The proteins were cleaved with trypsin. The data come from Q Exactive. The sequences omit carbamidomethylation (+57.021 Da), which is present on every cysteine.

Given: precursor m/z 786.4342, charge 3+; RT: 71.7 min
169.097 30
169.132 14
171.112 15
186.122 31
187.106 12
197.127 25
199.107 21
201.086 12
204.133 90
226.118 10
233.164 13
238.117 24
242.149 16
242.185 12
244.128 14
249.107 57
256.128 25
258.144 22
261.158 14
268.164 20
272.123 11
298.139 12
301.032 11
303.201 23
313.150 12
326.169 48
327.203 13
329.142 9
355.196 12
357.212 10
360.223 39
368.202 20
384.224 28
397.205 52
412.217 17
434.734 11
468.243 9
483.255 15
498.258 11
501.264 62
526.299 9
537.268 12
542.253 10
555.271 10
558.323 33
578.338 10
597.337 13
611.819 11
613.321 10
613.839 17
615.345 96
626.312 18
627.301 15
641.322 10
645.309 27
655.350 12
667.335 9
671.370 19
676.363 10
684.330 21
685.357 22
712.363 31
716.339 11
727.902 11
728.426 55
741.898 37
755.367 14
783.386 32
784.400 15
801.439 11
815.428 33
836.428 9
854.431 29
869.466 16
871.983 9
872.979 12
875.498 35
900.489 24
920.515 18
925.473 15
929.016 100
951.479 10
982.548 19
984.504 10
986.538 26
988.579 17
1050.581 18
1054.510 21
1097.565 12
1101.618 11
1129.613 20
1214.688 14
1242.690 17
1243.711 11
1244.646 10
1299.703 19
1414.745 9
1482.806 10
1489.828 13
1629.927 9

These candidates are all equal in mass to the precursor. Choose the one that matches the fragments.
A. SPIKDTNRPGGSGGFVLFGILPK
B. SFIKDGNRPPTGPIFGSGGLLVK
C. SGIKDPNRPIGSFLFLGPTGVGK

Candidate C. Matching the b and y ions to the spectrum gives 0 for A, 0 for B and 24 for C.

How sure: 99%
Peak labels:
internal-GI	171.11
y2-H2O	186.12
y2-NH3	187.11
internal-PT	199.11
y2	204.13
internal-FL-CO	233.16
internal-GPT-H2O	238.12
internal-IK	242.19
internal-KD	244.13
internal-GPT	256.13
b3	258.14
internal-FL	261.16
internal-PIG	268.16
y3	303.20
internal-GPTG	313.15
internal-PIGS	355.20
internal-IKD	357.21
y4	360.22
internal-PNR	368.20
internal-PTGVG	412.22
b8^2	434.73
b9^2	483.26
b5	501.26
y6	558.32
internal-PNRPI	578.34
y7-H2O	597.34
b12^2	611.82
y7	615.35
b13-H2O^2	676.36
b13^2	685.36
b7	712.36
y8	728.43
b14^2	741.90
b15^2	815.43
b16^2	871.98
y9	875.50
b17^2	900.49
y18-NH3^2	920.52
y18^2	929.02
y19^2	986.54
y10	988.58
y20^2	1050.58
b22-NH3^2	1097.57
b14	1482.81
y15	1489.83